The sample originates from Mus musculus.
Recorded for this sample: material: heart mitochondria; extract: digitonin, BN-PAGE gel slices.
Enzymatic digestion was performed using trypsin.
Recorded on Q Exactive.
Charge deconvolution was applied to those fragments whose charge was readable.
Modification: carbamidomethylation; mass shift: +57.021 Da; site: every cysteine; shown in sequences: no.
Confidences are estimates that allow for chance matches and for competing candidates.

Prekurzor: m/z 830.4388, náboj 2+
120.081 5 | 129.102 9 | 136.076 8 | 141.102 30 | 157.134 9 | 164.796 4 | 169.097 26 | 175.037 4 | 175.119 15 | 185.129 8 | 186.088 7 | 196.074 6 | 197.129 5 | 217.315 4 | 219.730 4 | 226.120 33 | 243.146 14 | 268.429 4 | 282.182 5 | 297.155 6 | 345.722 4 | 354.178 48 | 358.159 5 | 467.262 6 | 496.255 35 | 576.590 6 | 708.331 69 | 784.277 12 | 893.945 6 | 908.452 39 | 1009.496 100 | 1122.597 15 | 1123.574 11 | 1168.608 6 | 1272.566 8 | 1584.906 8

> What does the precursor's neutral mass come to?
First m/z − 1.00728, then × 2: 1658.863 Da.

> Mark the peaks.
y1 175.119 | y4 496.255 | y6 708.331 | y8 908.452 | y9 1009.496 | y10 1122.597 | b2 185.129 | b3 282.182 | a2 157.134 | int(PA-28) 141.102 | int(PA) 169.097 | int(GQ) 186.088 | int(PAG) 226.120 | int(PAGQ) 354.178 | int(PAGQL) 467.262 | imm. Y 136.076

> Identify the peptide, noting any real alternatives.
ALPAGQLTSLPDYASR (99%)

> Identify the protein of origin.
Heat shock protein 75 kDa, mitochondrial (Trap1, Q9CQN1), residues 476 to 491.